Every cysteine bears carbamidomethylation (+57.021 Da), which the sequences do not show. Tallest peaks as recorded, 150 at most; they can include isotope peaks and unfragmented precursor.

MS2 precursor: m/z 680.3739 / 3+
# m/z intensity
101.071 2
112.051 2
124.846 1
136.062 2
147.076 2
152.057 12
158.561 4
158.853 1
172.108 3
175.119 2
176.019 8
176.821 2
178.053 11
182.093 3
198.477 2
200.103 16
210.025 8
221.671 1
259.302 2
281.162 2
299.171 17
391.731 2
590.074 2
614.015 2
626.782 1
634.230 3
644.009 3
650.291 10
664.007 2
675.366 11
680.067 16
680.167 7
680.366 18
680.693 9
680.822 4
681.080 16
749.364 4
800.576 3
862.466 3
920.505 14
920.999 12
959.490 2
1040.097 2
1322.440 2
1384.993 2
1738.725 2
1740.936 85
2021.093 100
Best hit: QAVPTLRADKPLVGTGMER - 0.90
Monoisotopic mass: 2038.0993 Da; Intensity explained: 40%; Cleavages seen: 6 of 18; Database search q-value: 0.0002; From protein: DNA-directed RNA polymerase subunit beta (rpoB, P0A8V4); Location: 688-706; Species: Escherichia coli; Stretches of unproven order: Q1-A2, P4-K10, P11-L12, G14-E18
Fragment ions: 1740.936: y16 | 299.171: b3 | 200.103: b2 | 920.505: y17²⁺ | 920.999: y17²⁺+i | 650.291: y6 | 749.364: y7 | 172.108: a2 | 862.466: y16-NH3²⁺ | 182.093: b2-H2O | 175.119: y1 | 959.490: y9 | 281.162: b3-H2O | 101.071: a1

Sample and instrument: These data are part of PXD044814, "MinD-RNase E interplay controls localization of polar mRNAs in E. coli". Organism: Escherichia coli. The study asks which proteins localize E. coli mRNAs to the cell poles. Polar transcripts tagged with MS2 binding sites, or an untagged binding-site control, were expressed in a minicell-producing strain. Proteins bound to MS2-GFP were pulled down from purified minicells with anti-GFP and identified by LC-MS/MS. Sample conditions: strain: chi1488 (minicell-producing); material: minicells (cell poles); extract: anti-GFP pull-down of MS2-GFP-bound RNA, on-bead tryptic digest. Enzymatic digestion was performed using trypsin. Instrument = Q Exactive Plus. The software merged each recognised isotope cluster into one peak at charge 1.